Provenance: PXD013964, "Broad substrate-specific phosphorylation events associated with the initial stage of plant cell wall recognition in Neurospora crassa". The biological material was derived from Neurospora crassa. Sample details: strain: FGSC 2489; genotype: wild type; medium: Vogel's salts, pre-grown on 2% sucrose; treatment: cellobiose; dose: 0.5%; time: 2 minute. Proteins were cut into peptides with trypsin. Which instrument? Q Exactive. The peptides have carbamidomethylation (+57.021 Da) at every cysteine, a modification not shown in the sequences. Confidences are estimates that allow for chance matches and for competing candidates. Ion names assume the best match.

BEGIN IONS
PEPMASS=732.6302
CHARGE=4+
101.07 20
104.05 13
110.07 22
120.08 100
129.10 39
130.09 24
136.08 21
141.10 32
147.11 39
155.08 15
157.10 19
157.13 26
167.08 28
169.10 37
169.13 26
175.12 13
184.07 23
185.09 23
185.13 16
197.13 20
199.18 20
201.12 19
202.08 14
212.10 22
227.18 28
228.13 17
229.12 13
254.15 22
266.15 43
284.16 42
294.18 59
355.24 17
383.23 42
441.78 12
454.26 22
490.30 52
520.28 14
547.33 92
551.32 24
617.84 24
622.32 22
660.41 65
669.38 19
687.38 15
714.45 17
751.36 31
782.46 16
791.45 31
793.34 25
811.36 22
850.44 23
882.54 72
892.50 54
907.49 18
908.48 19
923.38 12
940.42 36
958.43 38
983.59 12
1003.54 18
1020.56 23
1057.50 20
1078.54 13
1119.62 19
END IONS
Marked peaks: {"y1": 147.11, "y2": 294.18, "y3 2+": 197.13, "y4": 490.30, "y5": 547.33, "y6": 660.41, "y7": 791.45, "y8": 892.50, "y9": 1020.56, "y10": 1119.62, "b7": 811.36, "b8": 958.43, "b9": 1057.50, "y1-H2O": 129.10, "y1-NH3": 130.09, "y9-NH3": 1003.54, "b8-H2O": 940.42, "a1": 101.07, "internal-PA-CO": 141.10, "internal-GP": 155.08, "internal-PS-CO": 157.10, "internal-PS-H2O": 167.08, "internal-PA": 169.10, "internal-SN-H2O": 184.07, "internal-PS": 185.09, "internal-SN": 202.08, "internal-NP": 212.10, "internal-VQ": 228.13, "internal-GPV": 254.15, "internal-PAP": 266.15, "internal-PSV": 284.16, "internal-PSVV": 383.23, "internal-PAPSVV": 551.32, "immonium M": 104.05, "immonium H": 110.07, "immonium F": 120.08}
Top hit: QLHEESSFVSNPAPSVVVQTMLGPVFK - 0.99
Modifications: none
Precursor error: +0.6 ppm
Share of listed intensity explained: 67%
Backbone bonds with an ion: 13 of 26
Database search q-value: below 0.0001
Observed mass: 2926.492 Da
Order not fixed by the main ion series: Q1-S7, S10-V17